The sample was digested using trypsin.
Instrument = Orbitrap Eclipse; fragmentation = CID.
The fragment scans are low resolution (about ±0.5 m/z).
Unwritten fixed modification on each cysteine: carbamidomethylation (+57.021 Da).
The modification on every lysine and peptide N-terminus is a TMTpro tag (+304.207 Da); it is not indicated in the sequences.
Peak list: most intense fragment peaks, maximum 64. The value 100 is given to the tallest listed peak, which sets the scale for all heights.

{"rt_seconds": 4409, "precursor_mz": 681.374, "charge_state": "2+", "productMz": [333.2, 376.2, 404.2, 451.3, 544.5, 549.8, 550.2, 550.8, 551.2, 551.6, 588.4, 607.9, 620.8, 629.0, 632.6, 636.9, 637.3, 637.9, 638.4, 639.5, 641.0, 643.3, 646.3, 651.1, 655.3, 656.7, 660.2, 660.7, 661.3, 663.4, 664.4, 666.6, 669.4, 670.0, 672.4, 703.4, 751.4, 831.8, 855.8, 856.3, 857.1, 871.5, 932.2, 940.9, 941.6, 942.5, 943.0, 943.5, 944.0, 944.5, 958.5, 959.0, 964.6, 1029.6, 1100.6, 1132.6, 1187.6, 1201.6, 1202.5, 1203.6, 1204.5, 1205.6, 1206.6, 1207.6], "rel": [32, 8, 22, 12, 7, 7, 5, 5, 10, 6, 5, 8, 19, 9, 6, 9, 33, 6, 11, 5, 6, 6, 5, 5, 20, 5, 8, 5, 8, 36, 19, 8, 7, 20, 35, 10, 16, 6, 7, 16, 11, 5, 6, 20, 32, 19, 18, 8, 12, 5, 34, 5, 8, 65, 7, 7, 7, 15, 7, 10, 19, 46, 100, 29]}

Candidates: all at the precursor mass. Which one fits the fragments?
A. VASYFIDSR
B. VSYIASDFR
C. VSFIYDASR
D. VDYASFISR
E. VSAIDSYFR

C, VSFIYDASR. Match counts for b and y ions: 5 for A, 4 for B, 9 for C, 4 for D and 4 for E.

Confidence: 99%
Ions assigned:
mz,ion
333.2,y3
376.2,a1
404.2,b1
638.4,b3
639.5,b3+i
672.4,precursor-H2O^2
751.4,b4
871.5,y7
958.5,y8
1029.6,b6
1100.6,b7
1187.6,b8